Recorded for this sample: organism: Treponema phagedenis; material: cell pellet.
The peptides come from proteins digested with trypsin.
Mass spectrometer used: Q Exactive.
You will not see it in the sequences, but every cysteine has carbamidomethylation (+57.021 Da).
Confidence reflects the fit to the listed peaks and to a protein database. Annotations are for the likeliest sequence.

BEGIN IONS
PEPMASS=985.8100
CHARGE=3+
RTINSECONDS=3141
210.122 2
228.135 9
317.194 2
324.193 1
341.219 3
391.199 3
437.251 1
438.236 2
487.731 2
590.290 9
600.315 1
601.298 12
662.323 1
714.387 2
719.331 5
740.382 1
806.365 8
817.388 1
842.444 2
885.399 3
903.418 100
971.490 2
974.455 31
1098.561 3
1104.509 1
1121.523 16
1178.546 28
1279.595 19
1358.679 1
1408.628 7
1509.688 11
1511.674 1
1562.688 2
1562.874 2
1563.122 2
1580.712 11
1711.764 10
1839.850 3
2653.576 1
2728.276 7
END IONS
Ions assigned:
  210.122 b2-H2O+
  228.135 b2+
  317.194 y3+
  324.193 b3-NH3+
  341.219 b3+
  391.199 internal LNY
  437.251 b4-H2O+
  438.236 b4-NH3+
  487.731 y10++
  590.290 y6+
  600.315 b5-H2O+
  601.298 b5-NH3+
  714.387 b6-NH3+
  719.331 y7+
  806.365 y8+
  842.444 b7-H2O+
  885.399 y9-H2O+
  903.418 y9+
  971.490 b8-NH3+
  974.455 y10+
  1098.561 b9-H2O+
  1121.523 y11+
  1178.546 y12+
  1279.595 y13+
  1358.679 b11-NH3+
  1408.628 y14+
  1509.688 y15+
  1580.712 y16+
  1711.764 y17+
  1839.850 y18+
  2728.276 y25+
Peptide matches:
1) QVLNYLEQQKMATETGFAPSEGSEAAR 0.99
Error: +0.1 ppm | Protein match: Flagellar filament outer layer protein (flaA, A0A0B7GZY3) | Protein positions: 322-348 | Precursor neutral mass: 2954.408 Da